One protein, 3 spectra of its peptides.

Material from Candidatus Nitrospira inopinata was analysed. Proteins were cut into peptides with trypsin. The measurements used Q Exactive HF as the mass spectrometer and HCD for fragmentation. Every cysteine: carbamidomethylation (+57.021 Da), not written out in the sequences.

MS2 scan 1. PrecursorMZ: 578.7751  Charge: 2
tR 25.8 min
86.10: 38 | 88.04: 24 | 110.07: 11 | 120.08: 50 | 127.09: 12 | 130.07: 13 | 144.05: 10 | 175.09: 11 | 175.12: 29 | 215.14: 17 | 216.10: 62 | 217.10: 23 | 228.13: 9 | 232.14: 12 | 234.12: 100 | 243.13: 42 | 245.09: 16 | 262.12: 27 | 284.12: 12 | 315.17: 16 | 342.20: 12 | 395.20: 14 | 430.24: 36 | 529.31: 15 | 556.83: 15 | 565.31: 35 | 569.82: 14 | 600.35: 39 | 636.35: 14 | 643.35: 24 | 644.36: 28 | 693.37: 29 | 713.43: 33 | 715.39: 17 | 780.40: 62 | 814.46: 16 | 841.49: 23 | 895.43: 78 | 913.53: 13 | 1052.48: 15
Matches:
1. NFDSGAGLYGR (0.99)
Peak annotations:
immonium L/I: 86.10
immonium D: 88.04
immonium F: 120.08
y1: 175.12
internal SGA: 216.10
y2: 232.14
a2: 234.12
b2-NH3: 245.09
b2: 262.12
y3: 395.20
y5: 565.31
y6: 636.35
y7: 693.37
y8: 780.40
y9: 895.43

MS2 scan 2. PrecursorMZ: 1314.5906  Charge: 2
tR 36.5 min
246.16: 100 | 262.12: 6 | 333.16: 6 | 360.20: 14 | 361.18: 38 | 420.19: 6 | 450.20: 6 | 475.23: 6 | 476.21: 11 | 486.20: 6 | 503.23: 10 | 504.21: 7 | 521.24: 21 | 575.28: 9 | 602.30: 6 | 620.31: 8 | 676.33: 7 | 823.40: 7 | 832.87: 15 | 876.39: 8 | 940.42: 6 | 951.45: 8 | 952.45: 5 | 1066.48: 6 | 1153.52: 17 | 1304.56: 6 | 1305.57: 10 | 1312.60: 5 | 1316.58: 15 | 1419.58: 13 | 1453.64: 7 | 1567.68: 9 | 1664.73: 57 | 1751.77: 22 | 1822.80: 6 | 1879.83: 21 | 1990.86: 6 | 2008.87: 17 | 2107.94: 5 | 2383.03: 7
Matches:
1. TSFNAVEGASPGGHYSNEFTVDN[+0.9840]AR (0.99)
Peak annotations:
y2: 246.16
internal FN: 262.12
internal FNA: 333.16
y3: 361.18
internal SFNA: 420.19
b4: 450.20
y4: 476.21
b5-H2O: 503.23
b5-NH3: 504.21
b5: 521.24
y5: 575.28
b6-H2O: 602.30
b6: 620.31
y6: 676.33
y7: 823.40
y15(2+): 832.87
y16(2+): 876.39
y18(2+): 940.42
y8: 952.45
y9: 1066.48
y10: 1153.52
parent-H2O(2+): 1305.57
b14: 1312.60
y11: 1316.58
y12: 1453.64
y14: 1567.68
y15: 1664.73
y16: 1751.77
y17: 1822.80
y18: 1879.83
y19-H2O: 1990.86
y19: 2008.87
y20: 2107.94
b23: 2383.03

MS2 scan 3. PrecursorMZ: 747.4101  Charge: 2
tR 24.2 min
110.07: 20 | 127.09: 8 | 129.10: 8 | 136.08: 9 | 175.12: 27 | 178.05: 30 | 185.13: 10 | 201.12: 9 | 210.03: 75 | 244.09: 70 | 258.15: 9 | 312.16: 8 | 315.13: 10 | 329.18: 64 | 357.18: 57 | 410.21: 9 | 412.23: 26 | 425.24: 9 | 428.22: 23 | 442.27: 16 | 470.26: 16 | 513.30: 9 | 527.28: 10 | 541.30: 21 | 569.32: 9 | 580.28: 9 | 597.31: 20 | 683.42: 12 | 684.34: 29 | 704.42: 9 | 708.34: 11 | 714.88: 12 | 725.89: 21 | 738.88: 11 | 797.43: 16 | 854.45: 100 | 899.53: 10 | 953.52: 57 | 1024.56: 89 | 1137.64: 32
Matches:
1. AGDIIAVGLSGQHQK (0.99)
Peak annotations:
immonium H: 110.07
y1-H2O: 129.10
internal IA: 185.13
internal LS: 201.12
b3: 244.09
y2-NH3: 258.15
a4: 329.18
b4: 357.18
y3: 412.23
a5: 442.27
b5: 470.26
a6: 513.30
b6: 541.30
y11(2+): 569.32
y5-NH3: 580.28
y5: 597.31
y6: 684.34
y7: 797.43
y8: 854.45
y9: 953.52
y10: 1024.56
y11: 1137.64

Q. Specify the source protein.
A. Short chain amide porin (NITINOP_2921, A0A0S4KUZ2).

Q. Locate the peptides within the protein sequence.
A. TSFNAVEGASPGGHYSNEFTVDNAR (54-78), NFDSGAGLYGR (186-196), AGDIIAVGLSGQHQK (262-276).

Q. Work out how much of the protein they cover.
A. The sequence coverage is 51 of 435 residues, equal to 12%.